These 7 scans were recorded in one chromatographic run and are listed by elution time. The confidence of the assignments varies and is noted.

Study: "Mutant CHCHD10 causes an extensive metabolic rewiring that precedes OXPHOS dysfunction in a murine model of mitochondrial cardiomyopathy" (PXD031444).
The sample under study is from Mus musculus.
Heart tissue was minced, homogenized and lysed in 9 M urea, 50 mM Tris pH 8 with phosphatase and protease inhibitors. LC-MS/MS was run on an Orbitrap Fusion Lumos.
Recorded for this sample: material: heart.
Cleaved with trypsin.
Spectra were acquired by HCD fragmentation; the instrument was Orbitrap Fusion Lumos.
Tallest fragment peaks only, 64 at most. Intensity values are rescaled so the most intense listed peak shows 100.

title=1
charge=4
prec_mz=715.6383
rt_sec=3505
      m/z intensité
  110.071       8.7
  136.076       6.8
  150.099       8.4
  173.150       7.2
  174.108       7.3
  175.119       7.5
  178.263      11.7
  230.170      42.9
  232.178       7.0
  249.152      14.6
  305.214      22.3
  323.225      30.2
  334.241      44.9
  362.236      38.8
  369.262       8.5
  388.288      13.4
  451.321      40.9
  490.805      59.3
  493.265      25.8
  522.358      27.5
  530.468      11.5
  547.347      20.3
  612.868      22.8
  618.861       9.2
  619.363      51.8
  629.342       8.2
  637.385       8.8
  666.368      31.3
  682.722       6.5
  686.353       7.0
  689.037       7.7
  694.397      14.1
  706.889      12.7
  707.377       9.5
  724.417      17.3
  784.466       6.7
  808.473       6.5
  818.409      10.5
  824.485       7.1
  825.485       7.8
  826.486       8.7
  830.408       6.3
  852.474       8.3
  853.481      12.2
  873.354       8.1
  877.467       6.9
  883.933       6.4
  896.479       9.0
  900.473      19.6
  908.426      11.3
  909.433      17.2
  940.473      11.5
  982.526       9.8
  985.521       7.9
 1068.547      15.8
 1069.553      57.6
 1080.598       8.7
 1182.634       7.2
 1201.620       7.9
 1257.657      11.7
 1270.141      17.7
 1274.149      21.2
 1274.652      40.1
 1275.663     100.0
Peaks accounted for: 490.805: b4++; 451.321: y1+; 493.265: y4++; 612.868: b6++; 305.214: tag ion; 547.347: b5++; 694.397: b7++; 940.473: y12++; 818.409: y10++; 369.262: b1++; 985.521: y4+; 825.485: y3+; 686.353: y8++; 136.076: Y immonium; 883.933: y11++
Peptide: (+304.21)-K(+304.21)GADIMYTGTLDC(+57.02)W(+31.99)RK(+304.21)
Match confidence: very likely
Error: +0.0 ppm
Bond coverage: 9 of 15
Protein: ADP/ATP translocase 1 (Slc25a4, P48962)
Order not shown by the fragments: G2-D4, G9-D12, W14-R15

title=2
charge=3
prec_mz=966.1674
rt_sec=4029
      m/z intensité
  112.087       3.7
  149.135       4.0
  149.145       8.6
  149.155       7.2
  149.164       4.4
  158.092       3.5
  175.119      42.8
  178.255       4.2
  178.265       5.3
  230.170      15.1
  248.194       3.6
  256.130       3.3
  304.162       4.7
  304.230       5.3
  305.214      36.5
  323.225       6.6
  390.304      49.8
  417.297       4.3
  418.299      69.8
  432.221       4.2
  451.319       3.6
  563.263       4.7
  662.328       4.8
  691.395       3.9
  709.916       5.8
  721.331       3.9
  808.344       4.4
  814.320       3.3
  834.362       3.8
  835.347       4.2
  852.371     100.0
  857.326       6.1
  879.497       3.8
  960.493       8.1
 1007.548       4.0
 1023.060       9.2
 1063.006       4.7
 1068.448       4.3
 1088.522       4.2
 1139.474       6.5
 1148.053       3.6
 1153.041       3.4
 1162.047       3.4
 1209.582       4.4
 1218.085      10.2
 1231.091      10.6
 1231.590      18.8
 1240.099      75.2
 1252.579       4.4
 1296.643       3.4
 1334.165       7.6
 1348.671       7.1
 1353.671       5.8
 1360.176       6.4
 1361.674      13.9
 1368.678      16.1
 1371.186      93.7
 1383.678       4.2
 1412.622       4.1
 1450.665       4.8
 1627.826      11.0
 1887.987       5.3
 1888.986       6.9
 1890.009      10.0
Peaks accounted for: 852.371: y7+; 1240.099: y23++; 418.299: b1+; 390.304: a1+; 175.119: y1+; 305.214: tag ion; 1231.590: y23-NH3++; 1231.091: y23-H2O++; 1023.060: b17++; 960.493: precursor-NH3+++; 1139.474: y10+; 1450.665: y13+; 563.263: y4+; 304.162: y2+; 1252.579: y11+; 1068.448: y9+; 835.347: y7-NH3+; 432.221: y3+; 721.331: y6+; 834.362: y7-H2O+; 112.087: R-NH3 immonium; 158.092: y1-NH3+; 256.130: internal PSA
Peptide: (+304.21)-LGRIPSAVGYQPTLATDMGTMQER
Match confidence: very likely
Error: -3.6 ppm
Bond coverage: 11 of 23
Protein: ATP synthase F(1) complex catalytic subunit beta, mitochondrial (Atp5f1b, P56480)
Order not shown by the fragments: G2-Q11, P12-T13, T16-D17, G19-T20

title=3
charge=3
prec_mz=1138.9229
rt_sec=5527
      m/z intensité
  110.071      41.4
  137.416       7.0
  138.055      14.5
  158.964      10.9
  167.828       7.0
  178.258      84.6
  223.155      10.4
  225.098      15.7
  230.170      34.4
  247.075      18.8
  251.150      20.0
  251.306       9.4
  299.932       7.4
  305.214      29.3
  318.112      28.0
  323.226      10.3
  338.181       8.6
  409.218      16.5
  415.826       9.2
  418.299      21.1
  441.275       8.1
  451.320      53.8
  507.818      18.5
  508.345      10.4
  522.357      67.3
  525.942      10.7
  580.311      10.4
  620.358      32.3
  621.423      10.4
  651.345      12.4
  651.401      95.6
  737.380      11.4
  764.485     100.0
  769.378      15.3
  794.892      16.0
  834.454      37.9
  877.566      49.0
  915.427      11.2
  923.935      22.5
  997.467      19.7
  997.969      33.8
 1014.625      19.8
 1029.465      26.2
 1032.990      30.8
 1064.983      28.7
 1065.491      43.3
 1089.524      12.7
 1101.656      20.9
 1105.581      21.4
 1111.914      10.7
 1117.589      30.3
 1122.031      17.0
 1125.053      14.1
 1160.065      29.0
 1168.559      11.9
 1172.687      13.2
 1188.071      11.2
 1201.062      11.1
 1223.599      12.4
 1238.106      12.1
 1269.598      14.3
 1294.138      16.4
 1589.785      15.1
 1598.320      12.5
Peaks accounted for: 764.485: y4+; 651.401: y3+; 522.357: y2+; 451.320: y1+; 877.566: y5+; 1065.491: b16++ iso1; 110.071: H immonium; 834.454: b5+; 620.358: b3+; 305.214: tag ion; 1064.983: b16++; 1029.465: b15++; 1105.581: b7+; 418.299: b1+; 1101.656: y7+; 251.150: internal HL; 1014.625: y6+; 507.818: y6++; 409.218: internal LASH; 225.098: internal SH; 769.378: b11++; 1172.687: y8+; 223.155: internal HL-CO; 338.181: internal SHL
Peptide: (+304.21)-LSDVDRDGM(+15.99)LDDEEFALASHLIEAK(+304.21) isolated at M+1
Match confidence: near certain
Bond coverage: 15 of 24
Protein: EH domain-containing protein 2 (Ehd2, Q8BH64)
Order not shown by the fragments: S2-D3, V4-D5, R6-D7, G8-D11, D12-F15

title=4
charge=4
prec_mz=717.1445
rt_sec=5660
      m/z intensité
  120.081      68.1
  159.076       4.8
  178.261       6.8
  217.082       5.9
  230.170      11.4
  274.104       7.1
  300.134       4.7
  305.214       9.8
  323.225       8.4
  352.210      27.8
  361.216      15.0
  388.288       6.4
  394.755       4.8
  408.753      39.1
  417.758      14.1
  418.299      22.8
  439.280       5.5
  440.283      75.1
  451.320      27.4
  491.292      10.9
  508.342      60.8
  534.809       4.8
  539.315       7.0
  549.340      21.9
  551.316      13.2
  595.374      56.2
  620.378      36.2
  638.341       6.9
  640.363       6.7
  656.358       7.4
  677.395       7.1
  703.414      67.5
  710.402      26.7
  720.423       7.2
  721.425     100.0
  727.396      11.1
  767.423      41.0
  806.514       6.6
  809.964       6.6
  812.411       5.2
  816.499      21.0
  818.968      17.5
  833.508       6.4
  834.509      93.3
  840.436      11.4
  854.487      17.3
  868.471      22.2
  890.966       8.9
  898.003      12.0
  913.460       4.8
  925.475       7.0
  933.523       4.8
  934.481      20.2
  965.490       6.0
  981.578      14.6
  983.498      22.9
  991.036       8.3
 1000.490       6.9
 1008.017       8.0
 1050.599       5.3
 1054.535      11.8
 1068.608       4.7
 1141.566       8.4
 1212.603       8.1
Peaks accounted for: 120.081: F immonium; 508.342: y2+; 595.374: y3+; 451.320: y1+; 305.214: tag ion; 1050.599: y17-H2O++
Peptide: DRFTDILVRHQSFVLVGETGSGK(+304.21)
Match confidence: toss-up

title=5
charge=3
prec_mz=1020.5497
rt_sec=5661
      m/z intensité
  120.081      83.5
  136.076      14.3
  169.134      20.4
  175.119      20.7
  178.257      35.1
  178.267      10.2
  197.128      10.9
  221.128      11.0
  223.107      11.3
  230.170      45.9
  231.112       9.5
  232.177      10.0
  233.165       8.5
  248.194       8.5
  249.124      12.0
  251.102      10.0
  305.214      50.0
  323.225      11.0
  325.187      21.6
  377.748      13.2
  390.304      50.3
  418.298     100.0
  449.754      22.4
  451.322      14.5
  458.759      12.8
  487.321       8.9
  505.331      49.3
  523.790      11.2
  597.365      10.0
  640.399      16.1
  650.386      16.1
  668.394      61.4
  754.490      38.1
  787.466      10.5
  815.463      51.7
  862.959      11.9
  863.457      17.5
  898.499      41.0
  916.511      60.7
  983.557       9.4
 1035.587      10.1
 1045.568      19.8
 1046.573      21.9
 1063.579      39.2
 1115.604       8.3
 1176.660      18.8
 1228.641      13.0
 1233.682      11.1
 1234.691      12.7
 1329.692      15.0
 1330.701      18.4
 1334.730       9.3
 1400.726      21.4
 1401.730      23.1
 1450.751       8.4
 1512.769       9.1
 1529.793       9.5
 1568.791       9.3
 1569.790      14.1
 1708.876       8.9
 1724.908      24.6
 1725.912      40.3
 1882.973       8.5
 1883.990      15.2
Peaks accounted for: 418.298: b1+; 120.081: F immonium; 668.394: b3+; 916.511: b5+; 815.463: b4+; 390.304: a1+; 305.214: tag ion; 505.331: b2+; 898.499: b5-H2O+; 1725.912: y12+ iso1; 1063.579: b6+; 754.490: y3+; 1724.908: y12+; 1401.730: y9+ iso1; 1046.573: b6-H2O+ iso1; 325.187: internal PVQ; 1400.726: y9+; 175.119: y1+; 169.134: internal PV-CO; 1045.568: b6-H2O+; 1176.660: b7+; 1330.701: y8+ iso1; 863.457: y12++ iso1; 650.386: b3-H2O+; 640.399: a3+; 1883.990: y14+ iso1; 1329.692: y8+; 136.076: Y immonium; 377.748: y3++; 1228.641: y7+; 1234.691: b8+ iso1; 249.124: internal FT; 862.959: y12++; 223.107: internal SY-CO; 1233.682: b8+; 221.128: internal FT-CO; 197.128: internal PV; 787.466: a4+; 1035.587: a6+; 251.102: internal SY; 231.112: internal FT-H2O; 983.557: y5+; 1334.730: b9+; 487.321: b2-H2O+; 1882.973: y14+
Peptide: (+304.21)-ISYFTFIGTPVQATNMNDFK(+304.21)R isolated at M+1
Match confidence: very likely
Bond coverage: 15 of 20
Protein: Thioredoxin-like protein 1 (Txnl1, Q8CDN6)
Order not shown by the fragments: P10-Q12, N15-M16, N17-D18, F19-K20

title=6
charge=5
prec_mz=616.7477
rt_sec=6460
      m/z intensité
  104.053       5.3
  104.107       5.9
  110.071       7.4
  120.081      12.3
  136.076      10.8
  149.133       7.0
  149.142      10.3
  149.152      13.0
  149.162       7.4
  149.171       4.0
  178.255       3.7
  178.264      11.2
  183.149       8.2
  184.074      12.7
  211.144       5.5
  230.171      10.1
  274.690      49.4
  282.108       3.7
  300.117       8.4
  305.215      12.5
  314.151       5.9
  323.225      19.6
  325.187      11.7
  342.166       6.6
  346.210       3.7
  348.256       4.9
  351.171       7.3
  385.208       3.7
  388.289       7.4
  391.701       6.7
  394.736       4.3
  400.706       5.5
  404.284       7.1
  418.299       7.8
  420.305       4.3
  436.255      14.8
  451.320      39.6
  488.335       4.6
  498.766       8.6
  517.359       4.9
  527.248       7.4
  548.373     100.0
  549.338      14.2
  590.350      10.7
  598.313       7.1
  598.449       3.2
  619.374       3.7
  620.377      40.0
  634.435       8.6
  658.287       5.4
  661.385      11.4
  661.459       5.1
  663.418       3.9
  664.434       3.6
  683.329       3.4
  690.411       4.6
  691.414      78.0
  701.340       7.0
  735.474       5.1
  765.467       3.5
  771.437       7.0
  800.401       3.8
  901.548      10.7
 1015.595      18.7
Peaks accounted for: 548.373: y2+; 691.414: b4+; 274.690: y2++; 620.377: b3+; 451.320: y1+; 1015.595: b7+; 436.255: b1+; 549.338: b2+; 305.215: tag ion; 325.187: internal PIN; 136.076: Y immonium; 901.548: b6+; 300.117: internal PSD; 183.149: internal PI-CO; 527.248: internal PSDIN; 211.144: internal PI; 658.287: internal PSDINM; 104.053: M immonium; 661.459: y3+; 663.418: a4+; 282.108: internal PSD-H2O
Peptide: (+304.21)-MLAAPINPSDINMIQGNYGLLPK(+304.21) isolated at M+1
Match confidence: very likely
Bond coverage: 9 of 22
Protein: Enoyl-[acyl-carrier-protein] reductase, mitochondrial (Mecr, Q9DCS3)
Order not shown by the fragments: P5-I6, P8-L20

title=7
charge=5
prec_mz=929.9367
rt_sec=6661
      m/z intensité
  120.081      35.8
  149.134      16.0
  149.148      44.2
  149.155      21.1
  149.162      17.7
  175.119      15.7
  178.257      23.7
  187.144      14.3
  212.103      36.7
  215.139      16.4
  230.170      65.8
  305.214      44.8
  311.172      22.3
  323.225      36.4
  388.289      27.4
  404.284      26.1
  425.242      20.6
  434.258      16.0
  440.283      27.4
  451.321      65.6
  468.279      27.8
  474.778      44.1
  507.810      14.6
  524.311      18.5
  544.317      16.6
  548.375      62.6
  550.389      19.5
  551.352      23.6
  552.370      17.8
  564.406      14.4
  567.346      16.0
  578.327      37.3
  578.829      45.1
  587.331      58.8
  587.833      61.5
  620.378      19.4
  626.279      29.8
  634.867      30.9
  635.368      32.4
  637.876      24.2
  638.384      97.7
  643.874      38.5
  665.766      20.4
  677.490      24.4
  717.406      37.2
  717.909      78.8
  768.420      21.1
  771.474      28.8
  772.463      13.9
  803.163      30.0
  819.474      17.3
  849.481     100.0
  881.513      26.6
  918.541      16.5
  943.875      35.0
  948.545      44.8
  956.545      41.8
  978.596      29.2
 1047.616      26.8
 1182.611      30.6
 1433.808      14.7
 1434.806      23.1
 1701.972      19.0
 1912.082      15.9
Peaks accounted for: 849.481: b5+; 638.384: b3+; 305.214: tag ion; 948.545: b6+; 956.545: y14++; 120.081: F immonium; 943.875: y20+++; 771.474: y6+; 1047.616: b7+; 404.284: b1+; 551.352: b2+; 311.172: internal PNV; 425.242: internal VDLP; 620.378: b3-H2O+; 819.474: internal PGMTK(+304.21); 918.541: internal PGMTK(+304.21)V; 1912.082: y14+; 175.119: y1+; 772.463: y10++
Peptide: (+304.21)-VFSPNVVNLTLVDLPGMTK(+304.21)VPVGDQPK(+304.21)DIELQIR isolated at M+1
Match confidence: likely
Lower-ranked matches: (+304.21)-VFSPNVVN(+0.98)LTLVDLPGMTK(+304.21)VPVGDQPK(+304.21)DIELQIR - long shot
Deamidation and a 13C precursor both add about 1 Da.
Protein: Dynamin-1-like protein (Dnm1l, Q8K1M6)